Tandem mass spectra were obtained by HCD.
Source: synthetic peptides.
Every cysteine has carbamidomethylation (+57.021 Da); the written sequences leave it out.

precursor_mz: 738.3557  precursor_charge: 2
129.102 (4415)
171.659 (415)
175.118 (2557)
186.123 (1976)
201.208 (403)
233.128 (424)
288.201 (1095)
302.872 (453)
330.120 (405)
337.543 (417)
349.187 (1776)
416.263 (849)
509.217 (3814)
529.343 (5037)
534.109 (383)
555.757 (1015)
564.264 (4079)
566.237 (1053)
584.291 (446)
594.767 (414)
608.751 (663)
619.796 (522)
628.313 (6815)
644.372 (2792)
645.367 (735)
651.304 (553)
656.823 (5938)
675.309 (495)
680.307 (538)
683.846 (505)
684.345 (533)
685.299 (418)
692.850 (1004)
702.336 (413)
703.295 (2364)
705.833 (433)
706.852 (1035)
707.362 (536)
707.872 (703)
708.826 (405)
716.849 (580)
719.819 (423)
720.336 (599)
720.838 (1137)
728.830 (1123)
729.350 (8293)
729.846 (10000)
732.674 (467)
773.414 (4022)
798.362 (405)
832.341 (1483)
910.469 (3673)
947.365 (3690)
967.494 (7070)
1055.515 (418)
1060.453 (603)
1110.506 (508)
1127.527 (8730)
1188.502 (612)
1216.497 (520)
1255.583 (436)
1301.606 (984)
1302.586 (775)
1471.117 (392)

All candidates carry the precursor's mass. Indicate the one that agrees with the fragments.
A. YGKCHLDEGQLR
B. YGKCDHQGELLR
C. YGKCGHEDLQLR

Answer: C (YGKCGHEDLQLR).

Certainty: high
Fragment matches:
  175.118 y(1)
  186.123 GK internal
  288.201 y(2)
  349.187 b(3)
  416.263 y(3)
  509.217 b(4)
  529.343 y(4)
  555.757 y(9)-NH3^2
  564.264 y(9)^2
  566.237 b(5)
  594.767 b(10)^2
  619.796 y(10)-NH3^2
  628.313 y(10)^2
  644.372 y(5)
  651.304 b(11)^2
  656.823 y(11)^2
  685.299 b(6)-H2O
  703.295 b(6)
  729.350 precursor-H2O^2
  729.846 precursor-NH3^2
  773.414 y(6)
  832.341 b(7)
  910.469 y(7)
  947.365 b(8)
  967.494 y(8)
  1060.453 b(9)
  1110.506 y(9)-NH3
  1127.527 y(9)
  1188.502 b(10)
  1301.606 b(11)